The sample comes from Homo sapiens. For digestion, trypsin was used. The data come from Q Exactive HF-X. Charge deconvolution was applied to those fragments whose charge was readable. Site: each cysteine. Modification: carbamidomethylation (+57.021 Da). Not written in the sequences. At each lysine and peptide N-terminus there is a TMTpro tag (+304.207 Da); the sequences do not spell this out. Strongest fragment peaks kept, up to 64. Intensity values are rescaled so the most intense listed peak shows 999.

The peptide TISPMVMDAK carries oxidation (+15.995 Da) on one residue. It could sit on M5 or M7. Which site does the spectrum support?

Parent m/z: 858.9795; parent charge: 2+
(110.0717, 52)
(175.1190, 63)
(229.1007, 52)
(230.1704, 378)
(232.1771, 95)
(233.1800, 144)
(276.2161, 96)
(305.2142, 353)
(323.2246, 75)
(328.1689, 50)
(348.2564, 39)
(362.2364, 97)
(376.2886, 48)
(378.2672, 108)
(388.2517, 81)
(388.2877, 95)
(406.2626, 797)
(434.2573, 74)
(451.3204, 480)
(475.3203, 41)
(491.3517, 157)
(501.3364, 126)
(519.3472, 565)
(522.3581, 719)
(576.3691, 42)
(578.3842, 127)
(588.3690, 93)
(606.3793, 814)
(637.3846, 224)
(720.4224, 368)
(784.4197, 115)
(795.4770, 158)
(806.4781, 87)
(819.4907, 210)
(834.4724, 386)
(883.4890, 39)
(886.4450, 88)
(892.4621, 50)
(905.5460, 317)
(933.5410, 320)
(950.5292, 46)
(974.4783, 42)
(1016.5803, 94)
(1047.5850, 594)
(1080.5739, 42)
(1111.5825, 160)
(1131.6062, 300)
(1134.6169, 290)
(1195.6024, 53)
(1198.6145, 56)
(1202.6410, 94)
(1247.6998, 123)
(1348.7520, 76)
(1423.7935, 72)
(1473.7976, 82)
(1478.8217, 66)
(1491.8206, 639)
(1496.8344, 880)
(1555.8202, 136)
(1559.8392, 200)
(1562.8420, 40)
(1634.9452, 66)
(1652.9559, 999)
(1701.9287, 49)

The site is M7, that is, TISPMVM[Oxidation]DAK. The ion evidence from y4 at 784.4197, b5 at 834.4724 and b6 at 933.5410 matches a modified M7 and not a modification on M5.

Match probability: 0.99
Annotated peaks:
int(PM)	229.1007
whole tag	305.2142
int(PMV)	328.1689
a1	378.2672
b1	406.2626
y1	451.3204
a2	491.3517
b2-H2O	501.3364
b2	519.3472
y2	522.3581
a3	578.3842
b3-H2O	588.3690
b3	606.3793
y3	637.3846
y4-CH4SO	720.4224
y4	784.4197
a5	806.4781
y5-CH4SO	819.4907
b5	834.4724
y5	883.4890
a6	905.5460
b6	933.5410
y6-CH4SO	950.5292
b7-CH4SO	1016.5803
y7-CH4SO	1047.5850
b7	1080.5739
y7	1111.5825
b8-CH4SO	1131.6062
y8-CH4SO	1134.6169
b8	1195.6024
y8	1198.6145
b9-CH4SO	1202.6410
y9-CH4SO	1247.6998